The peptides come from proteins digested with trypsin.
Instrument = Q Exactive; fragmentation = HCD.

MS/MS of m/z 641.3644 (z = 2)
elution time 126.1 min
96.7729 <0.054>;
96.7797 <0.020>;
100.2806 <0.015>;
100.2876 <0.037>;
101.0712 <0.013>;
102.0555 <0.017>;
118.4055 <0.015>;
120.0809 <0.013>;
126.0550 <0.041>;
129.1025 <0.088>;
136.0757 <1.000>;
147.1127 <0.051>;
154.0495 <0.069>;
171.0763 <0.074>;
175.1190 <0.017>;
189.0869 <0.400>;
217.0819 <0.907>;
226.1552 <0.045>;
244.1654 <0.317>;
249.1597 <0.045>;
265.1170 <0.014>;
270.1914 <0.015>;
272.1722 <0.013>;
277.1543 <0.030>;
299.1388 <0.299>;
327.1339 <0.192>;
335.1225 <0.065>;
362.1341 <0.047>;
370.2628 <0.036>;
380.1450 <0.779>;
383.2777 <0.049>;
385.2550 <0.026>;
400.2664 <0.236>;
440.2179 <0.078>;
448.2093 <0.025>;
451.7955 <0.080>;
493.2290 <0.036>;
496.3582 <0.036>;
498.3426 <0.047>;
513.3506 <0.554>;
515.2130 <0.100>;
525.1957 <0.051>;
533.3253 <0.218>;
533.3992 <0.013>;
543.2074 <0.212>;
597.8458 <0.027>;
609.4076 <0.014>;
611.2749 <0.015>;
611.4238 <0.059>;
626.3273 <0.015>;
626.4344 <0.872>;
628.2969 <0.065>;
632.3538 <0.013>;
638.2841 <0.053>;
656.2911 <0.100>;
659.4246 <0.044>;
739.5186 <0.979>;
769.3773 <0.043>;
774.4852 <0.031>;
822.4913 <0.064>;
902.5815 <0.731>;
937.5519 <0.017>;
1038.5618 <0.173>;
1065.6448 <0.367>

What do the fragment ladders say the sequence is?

Neutral mass 1280.714 Da (precursor m/z 641.3644, 2+).

y series, reading in from the C-terminus, initial value water plus a proton (19.018):
y1 147.1127: +128.0949 = K
y2 244.1654: +97.0527 = P
y3 400.2664: +156.1010 = R
y4 513.3506: +113.0842 = L/I
y5 626.4344: +113.0838 = L/I
y6 739.5186: +113.0842 = L/I
y7 902.5815: +163.0629 = Y
y8 1065.6448: +163.0633 = Y
What is left from the last y ion to MH+: 216.08 = maybe C + L/I, or D + T, or E + S; order not shown

b ladder from the N-terminus, baseline proton = 1.007:
b2 217.0819: +216.0746 = maybe C + L/I, or D + T, or E + S; order not shown
b3 380.1450: +163.0631 = Y
b4 543.2074: +163.0624 = Y
b5 656.2911: +113.0837 = L/I
b6 769.3773: +113.0862 = L/I
b8 1038.5618: +269.1845 = maybe L/I + R; order not shown
MH+ less water exceeds the last b ion by 225.15, corresponding to maybe K + P; order not shown

Partial sequence: [216.0746 Da]YYLLLRPK. L stands for leucine or isoleucine, which have the same mass.

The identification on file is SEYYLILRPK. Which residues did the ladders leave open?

216.0746: SE, 216.075 by calculation
The whole peptide comes to 1280.713 Da, against 1280.714 measured.

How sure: 99%
Marked peaks:
102.0555	immonium E
129.1025	y1-H2O+
136.0757	immonium Y
147.1127	y1+
189.0869	a2+
217.0819	b2+
226.1552	y2-H2O+
244.1654	y2+
249.1597	internal YL-CO
270.1914	internal LR
277.1543	internal YL
299.1388	internal YY-CO
327.1339	internal YY
362.1341	b3-H2O+
370.2628	y6++
380.1450	b3+
383.2777	internal ILR
400.2664	y3+
440.2179	internal YYL
451.7955	y7++
496.3582	internal LILR
513.3506	y4+
515.2130	a4+
525.1957	b4-H2O+
533.3253	y8++
543.2074	b4+
597.8458	y9++
609.4076	y5-NH3+
626.4344	y5+
628.2969	a5+
632.3538	parent-H2O++
638.2841	b5-H2O+
656.2911	b5+
739.5186	y6+
769.3773	b6+
902.5815	y7+
1038.5618	b8+
1065.6448	y8+